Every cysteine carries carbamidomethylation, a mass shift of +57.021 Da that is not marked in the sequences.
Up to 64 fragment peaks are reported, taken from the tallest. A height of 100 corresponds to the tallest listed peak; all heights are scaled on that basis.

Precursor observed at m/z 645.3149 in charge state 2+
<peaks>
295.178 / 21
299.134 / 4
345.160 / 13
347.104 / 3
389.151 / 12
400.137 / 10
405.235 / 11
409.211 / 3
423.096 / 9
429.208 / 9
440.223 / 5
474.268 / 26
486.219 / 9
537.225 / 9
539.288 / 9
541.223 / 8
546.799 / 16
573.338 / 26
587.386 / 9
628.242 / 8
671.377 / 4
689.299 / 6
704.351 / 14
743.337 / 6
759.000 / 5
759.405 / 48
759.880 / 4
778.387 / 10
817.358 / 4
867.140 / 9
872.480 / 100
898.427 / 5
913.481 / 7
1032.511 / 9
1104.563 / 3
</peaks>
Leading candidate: ADACLDAVADLR
Match probability: 0.90
Modified residues: only the fixed ones | Formula: C52H88N16O20S | Theoretical neutral mass: 1288.6082 Da | Bond coverage: 5 of 11 | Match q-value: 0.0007 | Order not fixed by the main ion series: A1-A3, D6-A7, A9-R12
Ion assignments:
345.160: internal ACL
347.104: internal DAC
389.151: internal CLD
474.268: y4
573.338: y5
628.242: b6-H2O
759.405: y7
872.480: y8
1032.511: y9

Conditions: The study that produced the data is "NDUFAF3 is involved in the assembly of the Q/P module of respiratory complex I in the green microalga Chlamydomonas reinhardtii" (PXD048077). Source organism: Chlamydomonas reinhardtii. The sample: material: purified mitochondria; extract: immunoprecipitation eluate. Digest: trypsin. Data acquired on Q Exactive.